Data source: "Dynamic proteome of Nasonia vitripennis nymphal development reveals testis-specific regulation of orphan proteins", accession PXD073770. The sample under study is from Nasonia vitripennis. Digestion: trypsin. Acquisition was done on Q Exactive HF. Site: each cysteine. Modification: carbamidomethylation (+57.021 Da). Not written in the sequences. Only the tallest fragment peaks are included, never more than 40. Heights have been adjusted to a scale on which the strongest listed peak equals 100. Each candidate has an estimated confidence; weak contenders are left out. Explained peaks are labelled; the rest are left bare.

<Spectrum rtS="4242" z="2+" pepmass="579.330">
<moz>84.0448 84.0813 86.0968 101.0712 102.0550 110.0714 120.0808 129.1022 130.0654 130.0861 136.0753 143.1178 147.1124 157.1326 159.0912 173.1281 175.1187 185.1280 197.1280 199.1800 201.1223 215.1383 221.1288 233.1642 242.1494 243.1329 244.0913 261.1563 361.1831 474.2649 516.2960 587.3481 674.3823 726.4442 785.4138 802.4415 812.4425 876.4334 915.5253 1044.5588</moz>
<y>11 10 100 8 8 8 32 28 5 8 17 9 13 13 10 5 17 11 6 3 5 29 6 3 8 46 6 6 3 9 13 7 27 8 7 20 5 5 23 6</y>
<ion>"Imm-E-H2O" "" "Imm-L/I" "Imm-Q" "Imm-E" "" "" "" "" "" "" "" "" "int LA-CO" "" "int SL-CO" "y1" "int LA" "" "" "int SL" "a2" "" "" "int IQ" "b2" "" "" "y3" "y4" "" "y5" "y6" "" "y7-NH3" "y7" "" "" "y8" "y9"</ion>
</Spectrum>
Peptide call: IEIQSLLADR (0.99)
Theoretical neutral mass: 1156.6452 Da; Matched intensity: 65%; Observed mass: 1156.645 Da